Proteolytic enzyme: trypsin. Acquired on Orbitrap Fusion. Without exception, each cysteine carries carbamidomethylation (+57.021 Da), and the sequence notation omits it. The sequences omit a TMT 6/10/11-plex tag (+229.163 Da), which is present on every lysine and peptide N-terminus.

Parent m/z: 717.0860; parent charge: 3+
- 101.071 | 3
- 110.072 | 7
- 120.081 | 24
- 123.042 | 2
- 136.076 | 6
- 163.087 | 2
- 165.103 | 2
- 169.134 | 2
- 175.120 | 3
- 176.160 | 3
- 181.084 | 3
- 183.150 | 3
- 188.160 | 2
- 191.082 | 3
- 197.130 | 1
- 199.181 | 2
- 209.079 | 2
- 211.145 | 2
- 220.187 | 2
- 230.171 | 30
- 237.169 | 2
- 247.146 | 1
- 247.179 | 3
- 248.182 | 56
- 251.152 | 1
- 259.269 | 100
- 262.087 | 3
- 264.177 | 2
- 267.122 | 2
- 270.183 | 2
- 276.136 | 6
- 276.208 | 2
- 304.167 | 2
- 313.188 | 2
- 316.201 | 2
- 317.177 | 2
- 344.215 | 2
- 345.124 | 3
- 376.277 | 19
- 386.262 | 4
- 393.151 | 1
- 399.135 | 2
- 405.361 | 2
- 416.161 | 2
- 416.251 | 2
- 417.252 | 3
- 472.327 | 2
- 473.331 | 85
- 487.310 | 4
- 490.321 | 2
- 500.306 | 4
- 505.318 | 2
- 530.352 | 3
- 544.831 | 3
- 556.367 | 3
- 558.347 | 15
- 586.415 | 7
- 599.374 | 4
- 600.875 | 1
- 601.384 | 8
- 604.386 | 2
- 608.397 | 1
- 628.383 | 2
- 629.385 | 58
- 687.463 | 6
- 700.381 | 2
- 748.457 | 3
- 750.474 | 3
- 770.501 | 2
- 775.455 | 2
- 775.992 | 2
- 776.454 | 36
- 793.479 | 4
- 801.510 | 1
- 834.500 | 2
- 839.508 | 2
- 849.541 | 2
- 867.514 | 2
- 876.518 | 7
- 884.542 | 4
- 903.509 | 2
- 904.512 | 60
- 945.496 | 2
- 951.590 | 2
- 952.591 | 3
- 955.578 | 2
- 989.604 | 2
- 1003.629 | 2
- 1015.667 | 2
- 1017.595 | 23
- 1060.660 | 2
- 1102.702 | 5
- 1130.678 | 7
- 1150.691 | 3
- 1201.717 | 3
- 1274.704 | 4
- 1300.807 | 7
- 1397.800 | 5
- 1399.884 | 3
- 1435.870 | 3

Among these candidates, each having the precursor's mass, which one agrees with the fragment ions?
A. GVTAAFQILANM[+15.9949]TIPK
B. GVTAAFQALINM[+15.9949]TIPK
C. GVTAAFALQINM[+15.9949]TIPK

GVTAAFQILANM[+15.9949]TIPK (A). b and y ions matched: 15 for A, 13 for B and 12 for C.

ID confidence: very high
Peak assignments:
101.07,imm Q
120.08,imm F
183.15,IP-CO internal
211.15,IP internal
230.17,intact tag
237.17,y(2)++
262.09,NM[+15.9949] internal
276.14,FQ internal
376.28,y(1)
386.26,b(2)
473.33,y(2)
487.31,b(3)
530.35,a(4)
558.35,b(4)
586.42,y(3)
629.39,b(5)
687.46,y(4)
748.46,a(6)
770.50,y(5)-CH4SO
776.45,b(6)
834.50,y(5)
876.52,a(7)
884.54,y(6)-CH4SO
904.51,b(7)
955.58,y(7)-CH4SO
989.60,a(8)
1017.60,b(8)
1130.68,b(9)
1201.72,b(10)